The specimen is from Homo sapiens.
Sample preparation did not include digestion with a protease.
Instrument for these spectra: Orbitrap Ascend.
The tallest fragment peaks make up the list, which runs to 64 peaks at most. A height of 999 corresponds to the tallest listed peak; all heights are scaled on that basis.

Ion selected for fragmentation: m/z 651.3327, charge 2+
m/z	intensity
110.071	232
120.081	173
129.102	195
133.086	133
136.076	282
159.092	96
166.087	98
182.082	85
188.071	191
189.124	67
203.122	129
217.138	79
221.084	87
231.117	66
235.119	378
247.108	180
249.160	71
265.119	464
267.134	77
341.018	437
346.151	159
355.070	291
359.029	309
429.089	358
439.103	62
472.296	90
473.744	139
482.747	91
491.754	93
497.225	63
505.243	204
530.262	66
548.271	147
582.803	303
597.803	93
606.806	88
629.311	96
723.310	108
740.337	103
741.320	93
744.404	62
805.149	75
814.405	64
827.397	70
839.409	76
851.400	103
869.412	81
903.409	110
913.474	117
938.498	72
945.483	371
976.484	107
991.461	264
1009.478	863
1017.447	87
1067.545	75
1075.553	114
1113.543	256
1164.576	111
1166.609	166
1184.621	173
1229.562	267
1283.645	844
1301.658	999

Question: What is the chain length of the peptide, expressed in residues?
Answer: Number of residues: 11.

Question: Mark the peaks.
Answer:
ion	m/z
y(2) +VA	189.124
y(8)	938.498
y(9) +E	1067.545
y(10)^2 +P	582.803
b(2) +HP	235.119
b(6)	741.320
b(7) +K	869.412
b(8)^2 +L	491.754
b(9) +M	1113.543
b(10)^2 +V	606.806
b(3)-H2O	346.151
b(6)-H2O	723.310
b(7)-H2O	851.400
b(8)-H2O^2	482.747
b(9)-H2O^2	548.271
b(10)-H2O^2	597.803
p	1301.658
KLMV internal	472.296
immonium H	110.071
immonium F	120.081

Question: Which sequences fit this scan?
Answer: HPEETFKLMVA, 99%

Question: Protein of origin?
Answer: Nucleoporin Nup37 (NUP37, Q8NFH4), residues 174 to 184.

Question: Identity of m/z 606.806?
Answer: m/z 606.806, ion b(10)^2, the first 10 residues (HPEETFKLMV), charge 2+.

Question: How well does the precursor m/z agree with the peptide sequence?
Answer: The calculated m/z is 651.3316, so the error is +1.8 ppm.

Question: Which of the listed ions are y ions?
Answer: y2, y8, y9 and y10.